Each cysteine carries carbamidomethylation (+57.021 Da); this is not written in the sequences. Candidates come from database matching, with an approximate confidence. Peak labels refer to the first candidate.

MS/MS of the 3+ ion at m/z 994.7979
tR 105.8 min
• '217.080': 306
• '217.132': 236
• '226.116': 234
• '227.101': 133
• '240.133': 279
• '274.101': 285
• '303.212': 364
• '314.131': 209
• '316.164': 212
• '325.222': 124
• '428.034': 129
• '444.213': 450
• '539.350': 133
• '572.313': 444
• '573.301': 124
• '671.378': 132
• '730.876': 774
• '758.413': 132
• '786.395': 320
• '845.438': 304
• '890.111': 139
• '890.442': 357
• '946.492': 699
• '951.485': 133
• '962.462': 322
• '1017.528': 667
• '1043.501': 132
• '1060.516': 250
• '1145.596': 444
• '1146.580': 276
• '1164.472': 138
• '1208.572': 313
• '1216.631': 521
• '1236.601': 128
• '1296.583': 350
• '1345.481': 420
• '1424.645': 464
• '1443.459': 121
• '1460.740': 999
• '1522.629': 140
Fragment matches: 303.212 -> y2; 572.313 -> y5; 671.378 -> y6; 758.413 -> y7; 845.438 -> y8; 946.492 -> y9; 1017.528 -> y10; 1145.596 -> y11; 573.301 -> y11(2+); 1216.631 -> y12; 1460.740 -> y14; 730.876 -> y14(2+); 217.080 -> b2; 314.131 -> b3; 1522.629 -> b13; 786.395 -> y15-17(2+); 1043.501 -> y20-98(2+); 1236.601 -> y23-98(2+); 1296.583 -> b12-98; 1424.645 -> b13-98; 226.116 -> internal QP; 227.101 -> internal EP; 316.164 -> internal PFA; 325.222 -> internal PVK
Peptide call: SEPVKEEGS[Phospho]ELEQPFAQATSSVGPDRK, 0.99
Elemental formula: C123H197N34O50P; Error: +2.1 ppm; Explained intensity: 68%; Bond coverage: 12 of 26; Measured neutral mass: 2981.372 Da; Order not shown by the fragments: S1-E2, V4-Q13, P14-F15, G23-D25, R26-K27

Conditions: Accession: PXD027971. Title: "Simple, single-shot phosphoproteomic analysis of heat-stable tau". Organisms in this study: Macaca mulatta and Rattus norvegicus. The peptides come from proteins digested with trypsin. Spectra were acquired on Q Exactive.